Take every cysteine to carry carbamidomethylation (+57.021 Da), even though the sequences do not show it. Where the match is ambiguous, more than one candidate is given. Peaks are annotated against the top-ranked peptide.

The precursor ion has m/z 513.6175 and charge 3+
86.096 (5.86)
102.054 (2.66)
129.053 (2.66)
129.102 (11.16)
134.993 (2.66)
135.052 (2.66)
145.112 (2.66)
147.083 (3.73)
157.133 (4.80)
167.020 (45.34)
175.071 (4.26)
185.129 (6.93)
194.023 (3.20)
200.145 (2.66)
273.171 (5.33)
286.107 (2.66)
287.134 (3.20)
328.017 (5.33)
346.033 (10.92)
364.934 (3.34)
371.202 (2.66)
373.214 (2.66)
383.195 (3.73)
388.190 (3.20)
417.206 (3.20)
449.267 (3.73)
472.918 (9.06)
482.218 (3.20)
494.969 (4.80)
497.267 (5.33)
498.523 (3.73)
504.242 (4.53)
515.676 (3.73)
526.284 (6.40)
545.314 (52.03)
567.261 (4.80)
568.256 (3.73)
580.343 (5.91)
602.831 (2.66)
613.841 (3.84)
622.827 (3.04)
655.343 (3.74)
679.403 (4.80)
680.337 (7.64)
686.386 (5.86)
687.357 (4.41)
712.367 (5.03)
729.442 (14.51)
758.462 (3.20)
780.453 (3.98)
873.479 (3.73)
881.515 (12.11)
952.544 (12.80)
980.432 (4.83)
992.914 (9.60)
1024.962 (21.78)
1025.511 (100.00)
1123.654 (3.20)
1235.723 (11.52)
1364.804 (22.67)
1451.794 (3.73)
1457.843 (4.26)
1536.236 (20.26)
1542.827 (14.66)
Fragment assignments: 580.343 y(5)+; 679.403 y(6)+ +V; 780.453 y(7)+ +T; 881.515 y(8)+ +T; 952.544 y(9)+ +A; 1235.723 y(12)+ +LAV; 1364.804 y(13)+ +E; 1451.794 y(14)+ +S; 175.071 b(2)+ +SS; 417.206 b(4)+ +EL; 129.102 y(1)-H2O+; 286.107 b(3)-H2O+; 86.096 Imm-L/I; 102.054 Imm-E
Proposed peptide: SSELAVATTVAYAKK
Match confidence: 99%
Next best: none in contention
PTMs: none
Calculated monoisotopic mass: 1537.8352 Da
Intensity explained: 19%
Bonds covered: 9 of 14
Organism: Pseudomonas fluorescens
Measured neutral mass: 1537.831 Da

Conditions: The biological source of the sample is Pseudomonas fluorescens. Sample conditions: material: cells; medium: BHI broth; time: 24 h growth; extract: whole-cell lysate, tryptic digest. The digest was prepared with trypsin. Data were collected on TripleTOF 6600.